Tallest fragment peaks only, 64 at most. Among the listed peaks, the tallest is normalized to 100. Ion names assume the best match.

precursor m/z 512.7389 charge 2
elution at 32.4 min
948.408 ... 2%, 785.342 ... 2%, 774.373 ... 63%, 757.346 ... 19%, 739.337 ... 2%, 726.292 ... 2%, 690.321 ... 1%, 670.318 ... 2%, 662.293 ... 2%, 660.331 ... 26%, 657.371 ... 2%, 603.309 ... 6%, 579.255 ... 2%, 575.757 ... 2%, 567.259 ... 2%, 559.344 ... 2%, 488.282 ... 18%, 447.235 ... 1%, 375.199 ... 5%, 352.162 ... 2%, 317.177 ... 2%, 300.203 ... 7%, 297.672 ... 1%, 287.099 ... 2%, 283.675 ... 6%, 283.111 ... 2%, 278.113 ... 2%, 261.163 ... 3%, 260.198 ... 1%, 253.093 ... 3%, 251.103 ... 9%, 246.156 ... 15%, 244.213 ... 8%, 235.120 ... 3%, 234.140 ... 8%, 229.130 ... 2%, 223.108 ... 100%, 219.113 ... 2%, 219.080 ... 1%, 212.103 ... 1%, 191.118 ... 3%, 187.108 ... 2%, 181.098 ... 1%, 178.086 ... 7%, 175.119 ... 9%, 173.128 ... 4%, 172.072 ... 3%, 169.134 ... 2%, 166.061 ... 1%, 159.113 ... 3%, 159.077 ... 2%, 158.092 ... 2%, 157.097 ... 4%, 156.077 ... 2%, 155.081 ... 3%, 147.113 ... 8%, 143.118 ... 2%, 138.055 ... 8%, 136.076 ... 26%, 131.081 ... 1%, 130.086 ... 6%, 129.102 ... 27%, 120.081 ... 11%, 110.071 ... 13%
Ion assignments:
136.076	immonium Y
158.092	y1-NH3
172.072	internal NG
175.119	y1
223.108	a2
229.130	y2-NH3
246.156	y2
251.103	b2
278.113	internal YN
287.099	internal NGD
375.199	y3
488.282	y4
603.309	y5
660.331	y6
757.346	y7-NH3
774.373	y7
Matches: {"SYNGDLEAR": "confident, 99%"}
Formula: C42H65N13O17
Theoretical neutral mass: 1023.4621 Da
Precursor mass error: +1.1 ppm
Matched intensity: 62%
Cleavages seen: 7 of 8
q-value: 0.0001
Observed mass: 1023.463 Da
Order not shown by the fragments: S1-Y2

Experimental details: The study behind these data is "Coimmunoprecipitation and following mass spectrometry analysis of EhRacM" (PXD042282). Sample: Entamoeba histolytica HM-1:IMSS. The sample: strain: HM-1:IMSS; material: trophozoites; genotype: empty vector (pEhEx-HA mock); treatment: DSP crosslinking; medium: BIS medium; extract: anti-HA co-immunoprecipitation eluate. Proteolysis: trypsin. Analysis was carried out on Orbitrap Fusion Lumos.